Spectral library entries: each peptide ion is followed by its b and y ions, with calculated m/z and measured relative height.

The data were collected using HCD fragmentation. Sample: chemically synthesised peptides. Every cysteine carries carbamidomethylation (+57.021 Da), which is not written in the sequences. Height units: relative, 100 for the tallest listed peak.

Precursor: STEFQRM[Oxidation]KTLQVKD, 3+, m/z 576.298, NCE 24
134.045 / 10.0 y1
189.087 / 28.3 b2
262.140 / 30.8 y2
318.130 / 7.9 b3
352.203 / 2.3 y6++
361.208 / 7.2 y3
416.250 / 2.3 y7++
465.198 / 3.5 b4
489.267 / 5.5 y4
512.748 / 8.9 b8++
563.271 / 11.7 b9++
567.819 / 6.6 y9++
593.257 / 2.7 b5
602.351 / 7.8 y5
619.814 / 4.0 b10++
631.848 / 12.1 y10++
683.843 / 26.8 b11++
703.398 / 22.1 y6
705.382 / 39.7 y11++
733.377 / 100.0 b12++
749.358 / 4.1 b6
769.903 / 62.8 y12++
797.424 / 12.3 b13++
820.427 / 6.6 y13++
896.393 / 3.3 b7

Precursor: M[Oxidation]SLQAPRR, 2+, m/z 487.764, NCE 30
175.119 / 100.0 y1
235.075 / 51.4 b2
250.159 / 6.3 y4++
314.188 / 8.2 y5++
348.159 / 31.3 b3
370.730 / 31.0 y6++
414.246 / 37.9 y7++
428.273 / 31.5 y3
476.217 / 9.3 b4
499.310 / 31.4 y4
547.254 / 8.3 b5
627.369 / 35.0 y5
800.408 / 26.2 b7

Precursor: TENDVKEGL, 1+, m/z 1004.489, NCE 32
231.098 / 34.7 b2
318.166 / 2.2 y3
345.140 / 9.1 b3
446.261 / 83.7 y4
460.167 / 100.0 b4
545.329 / 19.7 y5
559.236 / 27.4 b5
660.356 / 3.8 y6
687.331 / 5.1 b6
774.399 / 6.0 y7
816.373 / 45.6 b7
873.395 / 12.1 b8